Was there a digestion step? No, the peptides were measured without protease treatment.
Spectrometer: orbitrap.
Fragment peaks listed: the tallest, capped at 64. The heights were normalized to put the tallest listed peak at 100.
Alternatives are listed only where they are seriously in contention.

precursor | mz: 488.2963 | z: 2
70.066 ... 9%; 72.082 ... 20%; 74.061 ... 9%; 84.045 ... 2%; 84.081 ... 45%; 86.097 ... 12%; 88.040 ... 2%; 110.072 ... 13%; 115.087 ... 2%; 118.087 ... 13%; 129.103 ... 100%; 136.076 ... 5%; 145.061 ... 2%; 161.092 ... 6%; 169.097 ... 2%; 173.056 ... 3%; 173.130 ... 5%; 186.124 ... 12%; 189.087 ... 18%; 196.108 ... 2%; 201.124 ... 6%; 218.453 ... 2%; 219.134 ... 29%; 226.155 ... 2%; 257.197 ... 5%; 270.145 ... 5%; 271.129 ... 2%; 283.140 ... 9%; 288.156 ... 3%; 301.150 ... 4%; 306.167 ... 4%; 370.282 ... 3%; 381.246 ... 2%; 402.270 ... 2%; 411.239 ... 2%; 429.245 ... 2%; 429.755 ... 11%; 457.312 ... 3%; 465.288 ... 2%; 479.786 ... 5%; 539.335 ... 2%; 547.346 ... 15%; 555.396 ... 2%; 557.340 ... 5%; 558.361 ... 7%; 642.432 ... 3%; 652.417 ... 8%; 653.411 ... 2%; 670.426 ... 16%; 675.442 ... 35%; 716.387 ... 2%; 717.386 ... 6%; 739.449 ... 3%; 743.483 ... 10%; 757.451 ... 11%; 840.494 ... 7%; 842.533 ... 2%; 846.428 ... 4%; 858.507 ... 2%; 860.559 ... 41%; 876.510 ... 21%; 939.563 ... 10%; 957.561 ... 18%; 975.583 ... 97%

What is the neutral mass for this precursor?
The value is 974.578 Da, the product of (m/z − 1.00728) and 2.

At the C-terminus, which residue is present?
Valine, written V.

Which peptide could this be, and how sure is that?
DGKKKISTV
Confidence: very high, 99%

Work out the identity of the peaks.
72.082 = V immonium, 74.061 = T immonium, 84.081 = K-NH3 immonium, 86.097 = L/I immonium, 88.040 = a1, 118.087 = y1, 145.061 = a2, 173.056 = b2, 201.124 = y2-H2O, 219.134 = y2, 283.140 = b3-H2O, 288.156 = y3-H2O, 301.150 = b3, 306.167 = y3, 370.282 = int. KKI, 402.270 = y7++, 411.239 = b4-H2O, 429.245 = b4, 429.755 = b8++, 457.312 = int. KKIS, 479.786 = prec-NH3++, 539.335 = b5-H2O, 547.346 = y5, 557.340 = b5, 642.432 = a6, 652.417 = b6-H2O, 670.426 = b6, 675.442 = y6, 739.449 = b7-H2O, 757.451 = b7, 840.494 = b8-H2O, 858.507 = b8, 860.559 = y8, 975.583 = prec

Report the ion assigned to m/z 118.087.
Peak m/z 118.087 -> y1: the last residue (V), charge 1+.

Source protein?
Signal recognition particle 14 kDa protein (SRP14, P37108), residues 62 to 70.